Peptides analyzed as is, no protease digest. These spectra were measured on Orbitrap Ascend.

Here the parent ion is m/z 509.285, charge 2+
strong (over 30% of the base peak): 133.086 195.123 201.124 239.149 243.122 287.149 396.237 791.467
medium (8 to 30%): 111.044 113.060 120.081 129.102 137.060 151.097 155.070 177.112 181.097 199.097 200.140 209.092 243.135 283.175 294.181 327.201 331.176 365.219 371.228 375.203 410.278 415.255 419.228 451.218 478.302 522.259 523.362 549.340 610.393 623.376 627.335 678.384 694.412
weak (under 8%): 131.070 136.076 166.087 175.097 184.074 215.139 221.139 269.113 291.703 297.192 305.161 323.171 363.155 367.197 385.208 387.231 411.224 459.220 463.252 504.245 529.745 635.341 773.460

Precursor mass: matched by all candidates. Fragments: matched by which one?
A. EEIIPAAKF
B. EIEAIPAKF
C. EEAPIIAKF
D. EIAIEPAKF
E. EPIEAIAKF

Candidate E. b and y ions with a match: 3 for A, 4 for B, 4 for C, 4 for D and 8 for E.

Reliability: 99%
Fragment assignments:
m/z 396.237: y7^2
m/z 791.467: y7
m/z 678.384: y6
m/z 294.181: y2
m/z 549.340: y5
m/z 365.219: y3
m/z 522.259: b5-H2O
m/z 120.081: immonium F
m/z 451.218: b4-H2O
m/z 209.092: b2-H2O
m/z 478.302: y4
m/z 166.087: y1
m/z 411.224: int(PIEA)
m/z 387.231: y7-H2O^2
m/z 773.460: y7-H2O
m/z 385.208: int(EAIA)
m/z 635.341: b6-H2O